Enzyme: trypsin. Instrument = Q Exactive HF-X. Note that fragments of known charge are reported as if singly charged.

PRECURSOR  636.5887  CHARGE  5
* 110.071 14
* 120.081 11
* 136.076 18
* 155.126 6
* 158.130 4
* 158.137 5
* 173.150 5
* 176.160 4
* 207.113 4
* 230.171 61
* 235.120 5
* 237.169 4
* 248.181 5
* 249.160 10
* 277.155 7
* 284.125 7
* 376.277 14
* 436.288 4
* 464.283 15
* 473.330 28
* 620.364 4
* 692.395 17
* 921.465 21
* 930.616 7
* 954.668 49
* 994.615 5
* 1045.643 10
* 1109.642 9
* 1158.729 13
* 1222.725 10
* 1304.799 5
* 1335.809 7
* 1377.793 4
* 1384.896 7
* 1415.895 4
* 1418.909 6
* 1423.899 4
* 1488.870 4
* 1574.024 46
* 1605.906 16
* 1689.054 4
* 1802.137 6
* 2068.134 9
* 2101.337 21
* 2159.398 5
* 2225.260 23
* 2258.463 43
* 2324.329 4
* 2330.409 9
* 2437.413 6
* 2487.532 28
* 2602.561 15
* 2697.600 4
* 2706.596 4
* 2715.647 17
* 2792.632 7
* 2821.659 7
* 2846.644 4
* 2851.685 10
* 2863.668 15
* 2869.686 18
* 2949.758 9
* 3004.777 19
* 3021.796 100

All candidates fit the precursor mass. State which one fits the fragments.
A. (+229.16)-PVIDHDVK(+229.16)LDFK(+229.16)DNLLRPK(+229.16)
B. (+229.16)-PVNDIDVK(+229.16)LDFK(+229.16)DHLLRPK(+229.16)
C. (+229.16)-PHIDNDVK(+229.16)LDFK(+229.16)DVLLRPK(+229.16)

C

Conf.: 99%
Fragment annotation: {"y1": 376.277, "y2": 473.330, "y2^2": 237.169, "y6": 954.668, "y9": 1574.024, "y10": 1689.054, "y11": 1802.137, "y12": 2159.398, "y13": 2258.463, "y15": 2487.532, "y16": 2602.561, "y17": 2715.647, "b2": 464.283, "b4": 692.395, "b6": 921.465, "b8": 1377.793, "b10": 1605.906, "b13": 2225.260, "b14": 2324.329, "b15": 2437.413, "b17": 2706.596, "a2": 436.288, "int DFK(+229.16)": 620.364, "imm(H)": 110.071, "imm(F)": 120.081, "whole tag": 230.171}